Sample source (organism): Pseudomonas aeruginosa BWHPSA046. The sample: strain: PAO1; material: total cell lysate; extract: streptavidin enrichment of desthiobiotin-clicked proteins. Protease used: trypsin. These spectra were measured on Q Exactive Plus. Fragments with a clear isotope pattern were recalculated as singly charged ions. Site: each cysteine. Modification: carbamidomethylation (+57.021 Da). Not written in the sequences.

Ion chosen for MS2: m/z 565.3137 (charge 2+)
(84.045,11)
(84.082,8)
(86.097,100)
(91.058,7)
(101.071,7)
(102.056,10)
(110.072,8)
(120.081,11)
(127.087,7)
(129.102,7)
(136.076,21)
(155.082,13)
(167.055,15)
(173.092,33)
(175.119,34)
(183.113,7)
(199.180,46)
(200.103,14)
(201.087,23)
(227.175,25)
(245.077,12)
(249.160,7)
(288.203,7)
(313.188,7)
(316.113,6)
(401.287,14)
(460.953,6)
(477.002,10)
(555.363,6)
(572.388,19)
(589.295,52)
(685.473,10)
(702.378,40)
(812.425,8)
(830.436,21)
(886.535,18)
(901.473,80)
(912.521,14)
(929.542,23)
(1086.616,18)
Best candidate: AEDEIK[+43.0058]LIR
Estimated probability: 90%
Modified residues: carbamylation on K6
Molecular formula: C48H84N14O17
Calculated monoisotopic mass: 1128.6139 Da
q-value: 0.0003
Taxon: Pseudomonas aeruginosa
Order not shown by the fragments: A1-E2
Ion assignments: y1+ at 175.119; y2+ at 288.203; y3+ at 401.287; y4+ at 572.388; y5+ at 685.473; y7+ at 929.542; b2+ at 201.087; b3+ at 316.113; y4-NH3+ at 555.363; y7-NH3+ at 912.521; a2+ at 173.092; imm. E-H2O at 84.045; imm. L/I at 86.097; imm. E at 102.056